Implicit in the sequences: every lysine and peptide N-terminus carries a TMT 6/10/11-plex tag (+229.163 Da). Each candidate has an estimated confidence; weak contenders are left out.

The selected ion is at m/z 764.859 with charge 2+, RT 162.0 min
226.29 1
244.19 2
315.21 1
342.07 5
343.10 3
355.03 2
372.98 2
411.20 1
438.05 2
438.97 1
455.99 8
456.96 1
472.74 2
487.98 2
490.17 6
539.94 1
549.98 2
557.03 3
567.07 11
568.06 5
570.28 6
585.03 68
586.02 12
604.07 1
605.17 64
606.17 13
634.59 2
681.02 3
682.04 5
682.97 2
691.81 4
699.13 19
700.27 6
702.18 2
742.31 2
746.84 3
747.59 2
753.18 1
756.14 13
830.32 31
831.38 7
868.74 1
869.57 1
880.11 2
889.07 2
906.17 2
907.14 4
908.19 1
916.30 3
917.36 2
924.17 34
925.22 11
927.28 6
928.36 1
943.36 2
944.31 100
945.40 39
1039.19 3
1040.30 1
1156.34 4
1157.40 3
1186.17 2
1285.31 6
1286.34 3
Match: IFDPQNPDENE[Dehydrated]
Conf.: 90%
Modifications: dehydration on E11 | Theoretical neutral mass: 1527.7044 Da | Intensity explained: 84% | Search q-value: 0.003
Fragment ions: 343.10 is b1 | 372.98 is y3 | 487.98 is y4 | 490.17 is b2 | 567.07 is y5-H2O | 585.03 is y5 | 586.02 is y5 13C | 605.17 is b3 | 606.17 is b3 13C | 681.02 is y6-H2O | 682.04 is y6-NH3 | 682.97 is y6-NH3 13C | 699.13 is y6 | 700.27 is y6 13C | 830.32 is b5 | 831.38 is b5 13C | 907.14 is y8-NH3 | 908.19 is y8-NH3 13C | 916.30 is a6 | 924.17 is y8 | 925.22 is y8 13C | 927.28 is b6-NH3 | 928.36 is b6-NH3 13C | 944.31 is b6 | 945.40 is b6 13C | 1039.19 is y9 | 1040.30 is y9 13C | 1156.34 is b8 | 1157.40 is b8 13C | 1285.31 is b9 | 1286.34 is b9 13C

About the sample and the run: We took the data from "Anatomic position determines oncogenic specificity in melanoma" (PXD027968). Sample source (organism): Homo sapiens. Sample details: strain: WM3918; material: melanoma cells; genotype: CRKL overexpression; extract: anti-V5 immunoprecipitation; multiplexed groups: V5-tagged CRKL bait (6 replicates) and untagged CRKL control (5 replicates). Protein cleavage by trypsin. Which instrument and fragmentation? Orbitrap Fusion Lumos and CID. Fragments were measured at unit resolution, so match them within 0.5 m/z.